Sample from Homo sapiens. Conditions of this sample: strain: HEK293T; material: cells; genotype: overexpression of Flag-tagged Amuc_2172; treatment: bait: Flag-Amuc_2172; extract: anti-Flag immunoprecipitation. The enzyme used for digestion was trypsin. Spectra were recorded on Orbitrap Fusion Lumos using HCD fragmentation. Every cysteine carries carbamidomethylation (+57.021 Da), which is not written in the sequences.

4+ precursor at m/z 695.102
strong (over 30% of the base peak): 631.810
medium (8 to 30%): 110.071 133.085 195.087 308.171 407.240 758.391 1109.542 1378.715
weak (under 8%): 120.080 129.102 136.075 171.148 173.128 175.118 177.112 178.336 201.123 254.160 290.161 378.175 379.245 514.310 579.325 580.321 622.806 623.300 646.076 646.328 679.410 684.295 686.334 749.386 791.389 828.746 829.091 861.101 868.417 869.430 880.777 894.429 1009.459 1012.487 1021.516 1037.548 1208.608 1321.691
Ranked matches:
* HGLVPFAFVRFEDPRDAEDAIYGR	0.90
PTMs: none; Theoretical neutral mass: 2776.3721 Da; Share of listed intensity explained: 68%; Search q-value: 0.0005
Peak annotations: 110.071 (immonium H), 120.080 (immonium F), 136.075 (immonium Y), 175.118 (y1), 195.087 (b2), 254.160 (PR internal), 308.171 (b3), 378.175 (y3-NH3), 379.245 (a4), 407.240 (b4), 579.325 (y5), 622.806 (y11-H2O 2+), 623.300 (y11-NH3 2+), 631.810 (y11 2+), 684.295 (PRDAED internal), 749.386 (b13-H2O 2+), 758.391 (b13 2+), 868.417 (b23 3+), 880.777 (y23 3+), 894.429 (y8), 1009.459 (y9)